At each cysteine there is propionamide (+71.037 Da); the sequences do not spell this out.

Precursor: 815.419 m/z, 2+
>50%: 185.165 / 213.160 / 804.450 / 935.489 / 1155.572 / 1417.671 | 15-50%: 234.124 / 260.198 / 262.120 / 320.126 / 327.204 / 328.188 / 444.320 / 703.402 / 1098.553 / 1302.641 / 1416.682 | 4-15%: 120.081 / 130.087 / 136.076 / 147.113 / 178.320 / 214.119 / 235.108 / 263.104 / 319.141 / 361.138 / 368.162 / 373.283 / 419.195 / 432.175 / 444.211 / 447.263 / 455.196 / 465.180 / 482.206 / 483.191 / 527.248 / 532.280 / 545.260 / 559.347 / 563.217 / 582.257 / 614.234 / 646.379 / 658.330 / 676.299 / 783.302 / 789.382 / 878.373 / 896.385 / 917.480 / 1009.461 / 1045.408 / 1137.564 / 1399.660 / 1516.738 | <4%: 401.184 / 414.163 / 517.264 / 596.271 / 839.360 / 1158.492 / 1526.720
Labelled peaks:
147.113	y1+
260.198	y2+
373.283	y3+
444.320	y4+
559.347	y5+
646.379	y6+
703.402	y7+
804.450	y8+
935.489	y9+
1098.553	y10+
1155.572	y11+
1302.641	y12+
1417.671	y13+
1516.738	y14+
213.160	b2+
328.188	b3+
532.280	b5+
130.087	y1-NH3+
917.480	y9-H2O+
1137.564	y11-H2O+
1399.660	y13-H2O+
185.165	a2+
235.108	int(N(deam)F-CO)
263.104	int(N(deam)F)
320.126	int(N(deam)FG)
361.138	int(TGSD)
368.162	int(FGY)
419.195	int(VN(deam)FG)
483.191	int(N(deam)FGY)
120.081	imm(F)
136.076	imm(Y)
Suggested sequence: IVN(deam)FGYMTGSDALIK
Confidence: very high
Mods: deamidation on N3 | Chemical formula: C74H116N16O23S | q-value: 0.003 | Residues the ladder does not order: none

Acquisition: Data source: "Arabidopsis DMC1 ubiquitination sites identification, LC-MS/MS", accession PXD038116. The sample: organism: Arabidopsis thaliana; material: recombinant DMC1 protein purified from Escherichia coli; treatment: in vitro ubiquitination assay. Digested with trypsin. Spectra from Orbitrap Fusion Lumos.